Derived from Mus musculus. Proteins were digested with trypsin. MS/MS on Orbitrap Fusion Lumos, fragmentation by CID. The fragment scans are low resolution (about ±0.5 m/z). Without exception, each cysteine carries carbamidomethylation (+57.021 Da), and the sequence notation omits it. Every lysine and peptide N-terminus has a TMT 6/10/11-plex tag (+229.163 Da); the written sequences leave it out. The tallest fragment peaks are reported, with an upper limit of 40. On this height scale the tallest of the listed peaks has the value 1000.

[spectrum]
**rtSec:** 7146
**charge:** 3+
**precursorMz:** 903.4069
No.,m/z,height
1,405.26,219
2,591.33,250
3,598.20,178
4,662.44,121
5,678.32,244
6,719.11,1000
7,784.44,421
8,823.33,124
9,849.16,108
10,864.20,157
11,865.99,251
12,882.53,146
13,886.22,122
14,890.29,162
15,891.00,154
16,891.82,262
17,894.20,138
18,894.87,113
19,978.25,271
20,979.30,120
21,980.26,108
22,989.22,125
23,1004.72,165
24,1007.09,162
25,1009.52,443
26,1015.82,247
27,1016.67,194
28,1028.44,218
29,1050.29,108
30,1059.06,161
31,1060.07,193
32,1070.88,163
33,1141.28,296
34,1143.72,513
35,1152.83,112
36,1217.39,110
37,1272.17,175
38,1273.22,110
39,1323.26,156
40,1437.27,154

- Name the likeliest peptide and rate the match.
  YEDSVADWQIMYNDASWETR
ID confidence: very strong

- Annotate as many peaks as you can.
  405.26 is y3 +ETR, 591.33 is y4 +W, 678.32 is y5 +S, 864.20 is y7 +DA, 978.25 is y8 +N, 1141.28 is y9 +Y, 823.33 is b5, 894.20 is b6 +A, 1009.52 is b7 +D, 1323.26 is b9 +WQ, 719.11 is b10(2+) +I, 784.44 is b11(2+) +M, 865.99 is b12(2+) +Y, 1015.82 is b15(2+) +NDA, 1152.83 is b17(2+) +SW, 1217.39 is b18(2+) +E, 1050.29 is b16-18(2+), 1143.72 is b17-18(2+), 979.30 is y8 iso1

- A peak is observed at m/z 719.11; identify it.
  m/z 719.11 represents b10(2+), namely the first 10 residues (YEDSVADWQI), charge 2+.

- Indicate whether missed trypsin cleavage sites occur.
  No site was missed.